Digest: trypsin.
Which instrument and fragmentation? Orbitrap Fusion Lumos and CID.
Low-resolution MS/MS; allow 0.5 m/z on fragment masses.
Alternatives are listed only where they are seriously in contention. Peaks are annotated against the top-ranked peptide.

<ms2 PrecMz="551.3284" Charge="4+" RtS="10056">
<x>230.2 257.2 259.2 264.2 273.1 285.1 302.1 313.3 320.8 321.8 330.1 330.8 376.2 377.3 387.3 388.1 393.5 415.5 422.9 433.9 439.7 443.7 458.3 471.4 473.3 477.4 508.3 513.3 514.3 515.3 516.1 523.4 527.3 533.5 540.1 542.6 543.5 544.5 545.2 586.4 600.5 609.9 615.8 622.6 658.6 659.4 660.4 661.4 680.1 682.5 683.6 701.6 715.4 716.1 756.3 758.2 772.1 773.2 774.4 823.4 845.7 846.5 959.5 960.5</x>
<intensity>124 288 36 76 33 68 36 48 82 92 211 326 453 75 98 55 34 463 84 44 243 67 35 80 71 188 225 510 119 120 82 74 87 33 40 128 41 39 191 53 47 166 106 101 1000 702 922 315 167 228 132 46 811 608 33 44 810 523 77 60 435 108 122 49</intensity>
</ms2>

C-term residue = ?
Lysine (K).

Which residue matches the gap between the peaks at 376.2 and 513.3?
The gap equals 137.1 and corresponds to histidine (H), which has a residue mass of 137.1.

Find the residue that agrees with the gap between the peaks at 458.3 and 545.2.
The residue mass of serine (S) is 87.0, which matches the gap of 86.9.

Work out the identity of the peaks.
658.6 -> b_7 2+, 660.4 -> y_3, 715.4 -> b_8 2+, 772.1 -> b_9 2+, 513.3 -> y_2, 415.5 -> y_6 3+, 376.2 -> y_1, 845.7 -> b_10 2+, 330.8 -> y_3 2+, 661.4 -> y_3 isotope, 257.2 -> y_2 2+, 545.2 -> b_3, 680.1 -> y_7 2+, 609.9 -> b_11 3+, 959.5 -> b_6, 514.3 -> y_2 isotope, 622.6 -> y_6 2+, 387.3 -> y_4 2+, 527.3 -> b_3-H2O, 422.9 -> b_5 2+, 471.4 -> b_6-H2O 2+, 377.3 -> y_1 isotope, 443.7 -> y_5 2+, 960.5 -> b_6 isotope, 458.3 -> b_2

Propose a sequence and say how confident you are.
[TMT6plex]-NNSLWDK[TMT6plex]LIFHK[TMT6plex] - very strong, 99%

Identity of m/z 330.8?
The peak at m/z 330.8 is y_3 2+: the last 3 residues (FHK), charge 2+.

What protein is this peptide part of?
Long-chain-fatty-acid--CoA ligase 1 (Acsl1, P18163), residues 409 to 420.